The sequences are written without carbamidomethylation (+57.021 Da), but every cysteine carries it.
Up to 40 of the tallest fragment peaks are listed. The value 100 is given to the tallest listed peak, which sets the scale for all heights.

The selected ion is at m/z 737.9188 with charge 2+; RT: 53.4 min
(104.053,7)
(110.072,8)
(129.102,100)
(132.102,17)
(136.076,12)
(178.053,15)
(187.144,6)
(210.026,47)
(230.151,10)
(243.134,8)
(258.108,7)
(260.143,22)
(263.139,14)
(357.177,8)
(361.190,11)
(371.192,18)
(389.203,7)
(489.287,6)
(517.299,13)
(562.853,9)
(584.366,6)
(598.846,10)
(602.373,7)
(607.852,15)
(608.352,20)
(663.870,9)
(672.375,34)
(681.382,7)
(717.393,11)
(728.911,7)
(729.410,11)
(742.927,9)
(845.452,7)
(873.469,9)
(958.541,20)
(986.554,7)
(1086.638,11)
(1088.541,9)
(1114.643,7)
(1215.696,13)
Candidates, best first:
1) MKTKIDQLKQEL [0.99]
Modifications: none
Bond coverage: 10 of 11
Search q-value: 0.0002
From protein: ERC protein 2 (ERC2, O15083)
Assignments:
(104.053,7) (immonium M)
(110.072,8) (unassigned)
(129.102,100) (unassigned)
(132.102,17) (y1)
(136.076,12) (unassigned)
(178.053,15) (unassigned)
(187.144,6) (unassigned)
(210.026,47) (unassigned)
(230.151,10) (KT internal)
(243.134,8) (y2-H2O)
(258.108,7) (QE internal)
(260.143,22) (b2)
(263.139,14) (unassigned)
(357.177,8) (IDQ internal)
(361.190,11) (b3)
(371.192,18) (y3-H2O)
(389.203,7) (y3)
(489.287,6) (b4)
(517.299,13) (y4)
(562.853,9) (unassigned)
(584.366,6) (b5-H2O)
(598.846,10) (b10-H2O²⁺)
(602.373,7) (b5)
(607.852,15) (b10²⁺)
(608.352,20) (y10²⁺)
(663.870,9) (unassigned)
(672.375,34) (b11²⁺)
(681.382,7) (unassigned)
(717.393,11) (b6)
(728.911,7) (precursor-H2O²⁺)
(729.410,11) (precursor-NH3²⁺)
(742.927,9) (unassigned)
(845.452,7) (b7)
(873.469,9) (y7)
(958.541,20) (b8)
(986.554,7) (y8)
(1086.638,11) (b9)
(1088.541,9) (unassigned)
(1114.643,7) (y9)
(1215.696,13) (y10)

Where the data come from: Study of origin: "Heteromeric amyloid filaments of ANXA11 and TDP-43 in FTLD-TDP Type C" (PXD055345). The sample was prepared from Homo sapiens. Conditions of this sample: material: prefrontal cortex, sarkosyl-insoluble filament extract; clinical group: FTLD-TDP type C; extract: sarkosyl-insoluble, chymotrypsin digest; fraction: 3. Proteins were cut into peptides with chymotrypsin. Instrument = Q Exactive Plus; fragmentation = HCD.